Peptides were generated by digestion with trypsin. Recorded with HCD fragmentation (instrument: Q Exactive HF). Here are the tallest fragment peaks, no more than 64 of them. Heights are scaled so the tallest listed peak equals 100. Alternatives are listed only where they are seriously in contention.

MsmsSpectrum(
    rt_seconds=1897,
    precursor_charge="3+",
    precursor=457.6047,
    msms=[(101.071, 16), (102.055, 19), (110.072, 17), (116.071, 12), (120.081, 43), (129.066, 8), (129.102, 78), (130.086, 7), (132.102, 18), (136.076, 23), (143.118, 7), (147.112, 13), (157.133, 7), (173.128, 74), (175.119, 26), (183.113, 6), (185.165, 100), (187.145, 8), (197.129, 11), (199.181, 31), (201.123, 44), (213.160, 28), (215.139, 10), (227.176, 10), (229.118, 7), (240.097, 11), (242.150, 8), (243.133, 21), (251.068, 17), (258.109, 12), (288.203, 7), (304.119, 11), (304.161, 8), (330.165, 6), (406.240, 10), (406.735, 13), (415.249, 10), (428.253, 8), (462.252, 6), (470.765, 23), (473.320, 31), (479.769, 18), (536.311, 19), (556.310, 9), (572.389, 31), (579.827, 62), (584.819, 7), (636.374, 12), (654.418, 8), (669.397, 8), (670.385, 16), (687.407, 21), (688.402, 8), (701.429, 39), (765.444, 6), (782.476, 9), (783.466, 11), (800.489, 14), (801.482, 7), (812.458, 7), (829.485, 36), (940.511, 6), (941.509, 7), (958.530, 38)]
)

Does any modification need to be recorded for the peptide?
No, none.

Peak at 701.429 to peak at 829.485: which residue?
The distance between the peaks is 128.056, which fits the residue mass of glutamine (Q), 128.059.

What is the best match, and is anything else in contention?
#1 VLSLEQEVGKLR	99%

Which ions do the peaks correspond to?
mz,ion
101.07,Q immonium
102.06,E immonium
173.13,internal LS-CO
175.12,y1+
183.11,internal LS-H2O
185.17,a2+
201.12,internal LS
213.16,b2+
215.14,internal LE-CO
229.12,internal EV
240.10,internal EQ-H2O
243.13,internal LE
258.11,internal EQ
288.20,y2+
330.17,internal SLE
406.24,y7-H2O++
406.74,y7-NH3++
415.25,y7++
470.77,y8-H2O++
473.32,y4+
479.77,y8++
536.31,y9++
572.39,y5+
579.83,y10++
636.37,y11++
701.43,y6+
812.46,y7-NH3+
829.49,y7+
940.51,y8-H2O+
941.51,y8-NH3+
958.53,y8+